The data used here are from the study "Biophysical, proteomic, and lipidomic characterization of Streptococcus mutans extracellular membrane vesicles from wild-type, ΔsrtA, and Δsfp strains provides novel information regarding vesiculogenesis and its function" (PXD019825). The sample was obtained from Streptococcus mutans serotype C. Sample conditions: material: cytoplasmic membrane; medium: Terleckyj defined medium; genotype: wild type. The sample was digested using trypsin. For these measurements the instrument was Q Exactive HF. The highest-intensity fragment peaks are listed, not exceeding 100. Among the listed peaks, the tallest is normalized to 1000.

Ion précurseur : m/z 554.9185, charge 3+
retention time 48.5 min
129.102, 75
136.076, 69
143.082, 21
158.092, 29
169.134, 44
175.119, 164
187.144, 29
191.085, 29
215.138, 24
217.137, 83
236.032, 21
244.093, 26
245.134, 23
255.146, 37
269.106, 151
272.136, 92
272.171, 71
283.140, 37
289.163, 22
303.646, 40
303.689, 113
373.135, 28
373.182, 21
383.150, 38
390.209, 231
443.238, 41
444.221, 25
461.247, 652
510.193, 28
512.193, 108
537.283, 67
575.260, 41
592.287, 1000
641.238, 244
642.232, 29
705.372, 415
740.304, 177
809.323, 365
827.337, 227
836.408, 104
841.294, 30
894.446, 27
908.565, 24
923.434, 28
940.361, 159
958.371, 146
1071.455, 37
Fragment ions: 592.287: y5; 461.247: y4; 705.372: y6; 809.323: b7-H2O; 641.238: b5; 390.209: y3; 827.337: b7; 740.304: b6; 175.119: y1; 940.361: b8-H2O; 269.106: b2; 958.371: b8; 512.193: b4; 836.408: y7; 272.136: y2-NH3; 217.137: int. ML-CO; 443.238: y4-H2O; 575.260: y5-NH3; 383.150: b3; 1071.455: b9; 158.092: y1-NH3; 923.434: y8; 373.135: int. NEE; 510.193: int. HNEE; 244.093: int. NE; 444.221: y4-NH3; 245.134: int. ML; 289.163: y2; 373.182: y3-NH3
Plausible peptides:
  MHNEEVSMLMATNR (prob. 98%)
Mass error: +0.8 ppm | Share of listed intensity explained: 86% | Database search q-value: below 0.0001 | Source protein: Quaternary amine transport ATP-binding protein (IGS65_002935, A0AAX1K3U8) | Protein positions: 299-312 | Residues whose order the peaks leave open: M1-H2